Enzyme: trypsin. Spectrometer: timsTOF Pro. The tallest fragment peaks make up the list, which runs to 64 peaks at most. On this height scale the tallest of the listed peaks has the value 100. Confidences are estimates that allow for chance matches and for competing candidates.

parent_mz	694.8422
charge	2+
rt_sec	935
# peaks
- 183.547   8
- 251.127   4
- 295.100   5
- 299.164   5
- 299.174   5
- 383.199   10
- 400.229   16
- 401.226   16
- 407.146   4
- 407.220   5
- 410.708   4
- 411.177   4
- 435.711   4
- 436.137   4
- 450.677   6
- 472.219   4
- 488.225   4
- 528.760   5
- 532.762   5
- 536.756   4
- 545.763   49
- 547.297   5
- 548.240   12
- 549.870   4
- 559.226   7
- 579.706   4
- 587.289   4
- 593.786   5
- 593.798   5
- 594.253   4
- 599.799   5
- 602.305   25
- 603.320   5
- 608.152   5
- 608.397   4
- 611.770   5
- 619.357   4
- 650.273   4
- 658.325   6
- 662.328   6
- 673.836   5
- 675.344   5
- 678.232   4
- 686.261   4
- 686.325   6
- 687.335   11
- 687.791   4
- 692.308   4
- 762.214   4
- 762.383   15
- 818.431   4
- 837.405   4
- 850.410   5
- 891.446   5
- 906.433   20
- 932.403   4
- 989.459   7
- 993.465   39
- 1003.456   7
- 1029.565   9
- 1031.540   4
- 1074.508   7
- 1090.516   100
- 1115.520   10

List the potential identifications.
GQLPSGSSQFPQR
Confidence in the match: 0.99
Other candidates: n/a

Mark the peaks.
400.229 y3
547.297 y4
675.344 y5
762.383 y6
906.433 y8
993.465 y9
1090.516 y10
545.763 y10++
602.305 y11++
299.174 b3
989.459 b10
383.199 y3-NH3
658.325 y5-NH3
488.225 y9-H2O++
536.756 y10-H2O++
593.798 y11-NH3++
686.325 p-NH3++

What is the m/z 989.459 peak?
m/z 989.459 is labelled b10, which refers to the first 10 residues (GQLPSGSSQF), charge 1+.

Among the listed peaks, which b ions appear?
b3 and b10.